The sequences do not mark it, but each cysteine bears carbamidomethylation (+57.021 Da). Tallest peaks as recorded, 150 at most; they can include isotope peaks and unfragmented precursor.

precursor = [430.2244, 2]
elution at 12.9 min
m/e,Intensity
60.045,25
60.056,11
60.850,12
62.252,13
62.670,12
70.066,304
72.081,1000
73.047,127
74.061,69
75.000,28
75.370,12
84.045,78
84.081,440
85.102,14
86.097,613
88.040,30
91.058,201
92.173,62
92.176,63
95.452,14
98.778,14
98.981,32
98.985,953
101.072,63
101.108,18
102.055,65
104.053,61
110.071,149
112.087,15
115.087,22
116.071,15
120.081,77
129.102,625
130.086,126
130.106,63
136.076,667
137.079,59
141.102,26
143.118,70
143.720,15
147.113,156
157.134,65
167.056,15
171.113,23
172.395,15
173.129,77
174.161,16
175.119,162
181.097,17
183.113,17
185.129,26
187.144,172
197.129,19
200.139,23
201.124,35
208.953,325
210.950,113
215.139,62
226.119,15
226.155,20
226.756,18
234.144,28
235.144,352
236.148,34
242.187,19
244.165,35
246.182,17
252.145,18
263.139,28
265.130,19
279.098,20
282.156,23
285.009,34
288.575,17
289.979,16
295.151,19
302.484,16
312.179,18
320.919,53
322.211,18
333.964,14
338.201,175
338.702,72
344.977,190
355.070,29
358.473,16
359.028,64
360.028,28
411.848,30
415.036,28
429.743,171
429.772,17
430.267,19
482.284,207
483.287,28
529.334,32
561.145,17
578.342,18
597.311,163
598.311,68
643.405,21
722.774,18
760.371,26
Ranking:
1. VYDGLHR: 0.98
Modifications: none | Calculated monoisotopic mass: 858.4348 Da | Precursor mass error: -0.6 ppm | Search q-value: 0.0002 | Organism: Aliivibrio salmonicida | Measured neutral mass: 858.434 Da | Stretches of unproven order: G4-L5
Labelled peaks:
175.119,y1
312.179,y2
482.284,y4
597.311,y5
760.371,y6
263.139,b2
295.151,y2-NH3
235.144,a2
72.081,immonium V
86.097,immonium L/I
88.040,immonium D
110.071,immonium H
112.087,immonium R-NH3
136.076,immonium Y
137.079,immonium Y+i
236.148,a2+i
483.287,y4+i
598.311,y5+i

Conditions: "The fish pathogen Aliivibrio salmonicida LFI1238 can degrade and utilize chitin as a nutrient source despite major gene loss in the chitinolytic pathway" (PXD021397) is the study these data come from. Source species: Aliivibrio salmonicida LFI1238. The sample: strain: LFI1238; medium: minimal medium with 1% beta-chitin as sole carbon source; time: mid-exponential phase. The protease here was trypsin. MS instrument: Q Exactive | fragmentation: HCD.